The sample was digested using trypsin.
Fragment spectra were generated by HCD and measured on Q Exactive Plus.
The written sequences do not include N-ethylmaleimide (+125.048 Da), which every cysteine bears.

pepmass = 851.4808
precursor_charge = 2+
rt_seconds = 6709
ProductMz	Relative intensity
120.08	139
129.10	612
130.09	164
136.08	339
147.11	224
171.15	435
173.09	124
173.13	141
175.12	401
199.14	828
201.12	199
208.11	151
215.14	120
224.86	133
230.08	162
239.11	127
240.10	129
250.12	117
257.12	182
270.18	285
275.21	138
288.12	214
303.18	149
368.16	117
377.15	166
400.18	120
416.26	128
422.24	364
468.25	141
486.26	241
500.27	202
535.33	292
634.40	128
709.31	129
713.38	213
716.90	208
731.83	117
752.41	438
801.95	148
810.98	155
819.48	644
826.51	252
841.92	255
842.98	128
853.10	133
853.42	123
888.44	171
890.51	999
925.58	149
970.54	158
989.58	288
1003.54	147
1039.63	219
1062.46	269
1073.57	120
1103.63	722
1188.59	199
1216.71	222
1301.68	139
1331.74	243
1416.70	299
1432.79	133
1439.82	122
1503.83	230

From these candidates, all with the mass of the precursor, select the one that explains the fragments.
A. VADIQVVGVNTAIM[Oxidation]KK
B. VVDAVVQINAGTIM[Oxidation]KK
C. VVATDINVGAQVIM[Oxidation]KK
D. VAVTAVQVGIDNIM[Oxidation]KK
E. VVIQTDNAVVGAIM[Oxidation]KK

Choose C, VVATDINVGAQVIM[Oxidation]KK.

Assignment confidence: firm
Fragment matches: y1-H2O at 129.10, y1-NH3 at 130.09, y1 at 147.11, a2 at 171.15, int. AT at 173.09, b2 at 199.14, int. GAQ at 257.12, b3 at 270.18, y2 at 275.21, int. ATD at 288.12, y3 at 422.24, b5-H2O at 468.25, b5 at 486.26, y4 at 535.33, y5 at 634.40, b7 at 713.38, y13++ at 716.90, y14++ at 752.41, y15++ at 801.95, prec-CH4SO++ at 819.48, y8-CH4SO at 826.51, y8 at 890.51, y9-CH4SO at 925.58, y9 at 989.58, y10-CH4SO at 1039.63, y10 at 1103.63, y11 at 1216.71, y12 at 1331.74, y13 at 1432.79, y14-CH4SO at 1439.82, y14 at 1503.83